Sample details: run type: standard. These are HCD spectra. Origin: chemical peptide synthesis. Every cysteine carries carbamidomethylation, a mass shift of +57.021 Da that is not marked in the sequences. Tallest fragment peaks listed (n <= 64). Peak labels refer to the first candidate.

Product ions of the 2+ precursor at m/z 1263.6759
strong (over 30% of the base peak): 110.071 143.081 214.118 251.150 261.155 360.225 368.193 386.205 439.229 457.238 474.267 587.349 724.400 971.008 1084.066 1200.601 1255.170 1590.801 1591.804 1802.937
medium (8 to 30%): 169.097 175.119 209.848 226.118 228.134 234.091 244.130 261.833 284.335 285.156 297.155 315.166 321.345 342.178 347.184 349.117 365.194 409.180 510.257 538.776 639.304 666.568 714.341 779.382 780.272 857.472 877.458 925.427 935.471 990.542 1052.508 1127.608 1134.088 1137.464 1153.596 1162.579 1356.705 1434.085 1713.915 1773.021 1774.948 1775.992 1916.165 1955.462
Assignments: [(110.071, "immonium H"), (474.267, "y5"), (214.118, "b3"), (587.349, "y6"), (261.155, "y3"), (439.229, "b6-18"), (724.400, "y7"), (1802.937, "b20"), (457.238, "b6"), (368.193, "b5-18"), (1084.066, "b23(2+)"), (1591.804, "b18+i"), (251.150, "IH internal"), (143.081, "b2"), (1590.801, "b18"), (386.205, "b5"), (360.225, "y4"), (1255.170, "prec-17(2+)"), (1774.948, "a20"), (315.166, "AAAT internal"), (285.156, "b4"), (714.341, "b9"), (365.194, "HLN internal"), (1713.915, "y17"), (1153.596, "b13"), (857.472, "y17(2+)"), (228.134, "LN internal"), (1356.705, "y14-17"), (244.130, "y3-17"), (639.304, "b8-18")]
Ranking:
1) AAAATAAEGVPSRGPPGEVIHLNVGGK (prob. 0.99)
Formula: C109H180N34O35
Error: +0.9 ppm
Explained intensity: 61%
Bond coverage: 14 of 26
Neutral mass: 2525.337 Da
Order not shown by the fragments: A7-G9, P11-R13, G14-E18, V19-I20, G25-K27